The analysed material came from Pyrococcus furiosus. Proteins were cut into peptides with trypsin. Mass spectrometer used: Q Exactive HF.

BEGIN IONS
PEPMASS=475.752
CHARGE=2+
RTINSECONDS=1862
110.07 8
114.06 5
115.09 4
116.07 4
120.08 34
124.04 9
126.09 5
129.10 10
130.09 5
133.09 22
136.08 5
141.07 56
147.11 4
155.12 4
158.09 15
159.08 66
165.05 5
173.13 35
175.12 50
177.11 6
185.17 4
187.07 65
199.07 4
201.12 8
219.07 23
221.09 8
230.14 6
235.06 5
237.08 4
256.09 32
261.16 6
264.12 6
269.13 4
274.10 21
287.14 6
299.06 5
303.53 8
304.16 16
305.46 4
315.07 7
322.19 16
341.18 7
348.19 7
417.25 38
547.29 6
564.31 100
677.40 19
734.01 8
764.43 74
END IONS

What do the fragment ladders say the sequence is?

The precursor, m/z 475.752 with charge state 2+, has neutral mass 949.489 Da.

The y-ion series, read from the C-terminus, with a start of 19.018 (water plus a proton):
y1 175.12: +156.10 = R
y2 304.16: +129.04 = E
y3 417.25: +113.09 = L/I
y4 564.31: +147.06 = F
y5 677.40: +113.09 = L/I
y6 764.43: +87.03 = S
How far from the last y ion to MH+? 186.07 = possibly W, or A + D, or E + G (order not shown)

The b-ion series, read from the N-terminus, with a start of 1.007 (one proton):
b? 187.07: +186.06 = possibly W, or A + D, or E + G (order not shown)
b? 274.10: +87.03 = S

So far the sequence reads <gap 186.06>SLFLER, with masses in place of the unread parts. Any L could be I.

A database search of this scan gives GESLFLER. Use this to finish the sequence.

The gap of 186.06 is GE, calculated 186.064.
The peptide's calculated mass is 949.487 Da.

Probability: 0.99
Identified fragments: imm. F (120.08) | y1-17 (158.09) | a2 (159.08) | int. SL-28 (173.13) | y1 (175.12) | b2 (187.07) | int. SL (201.12) | b3-18 (256.09) | int. LF (261.16) | b3 (274.10) | y2-17 (287.14) | y2 (304.16) | int. SLF (348.19) | y3 (417.25) | y4-17 (547.29) | y4 (564.31) | y5 (677.40) | y6 (764.43)